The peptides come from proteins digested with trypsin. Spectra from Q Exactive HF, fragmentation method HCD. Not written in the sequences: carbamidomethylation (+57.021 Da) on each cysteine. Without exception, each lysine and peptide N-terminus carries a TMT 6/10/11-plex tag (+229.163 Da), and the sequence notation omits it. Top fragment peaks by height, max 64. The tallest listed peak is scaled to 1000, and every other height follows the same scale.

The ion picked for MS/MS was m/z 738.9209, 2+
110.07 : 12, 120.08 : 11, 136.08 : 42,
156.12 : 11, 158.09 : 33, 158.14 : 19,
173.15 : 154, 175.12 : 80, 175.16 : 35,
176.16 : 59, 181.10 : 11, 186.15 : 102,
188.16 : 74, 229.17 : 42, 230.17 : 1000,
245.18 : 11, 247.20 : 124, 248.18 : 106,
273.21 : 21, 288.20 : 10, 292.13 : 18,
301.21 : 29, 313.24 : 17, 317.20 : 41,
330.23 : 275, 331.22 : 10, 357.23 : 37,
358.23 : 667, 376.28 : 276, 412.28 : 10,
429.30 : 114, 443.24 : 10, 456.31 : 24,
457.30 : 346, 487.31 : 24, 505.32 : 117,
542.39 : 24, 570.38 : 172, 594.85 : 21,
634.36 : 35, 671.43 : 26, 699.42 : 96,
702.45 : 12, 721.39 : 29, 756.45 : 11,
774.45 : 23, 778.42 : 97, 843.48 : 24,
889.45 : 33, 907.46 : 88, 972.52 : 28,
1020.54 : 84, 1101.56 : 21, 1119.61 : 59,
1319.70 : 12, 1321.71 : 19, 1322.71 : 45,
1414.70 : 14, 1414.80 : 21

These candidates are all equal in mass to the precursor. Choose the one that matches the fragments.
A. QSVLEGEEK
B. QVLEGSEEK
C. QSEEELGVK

Answer: B (QVLEGSEEK).

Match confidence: 99%
Fragment ions: tag ion (230.17); a1 (330.23); b1 (358.23); y1 (376.28); a2 (429.30); b2 (457.30); y2-H2O (487.31); y2 (505.32); a3 (542.39); b3 (570.38); y3 (634.36); a4 (671.43); b4 (699.42); y4 (721.39); b5 (756.45); y5 (778.42); b6 (843.48); y6-H2O (889.45); y6 (907.46); b7 (972.52); y7 (1020.54); b8 (1101.56); y8 (1119.61)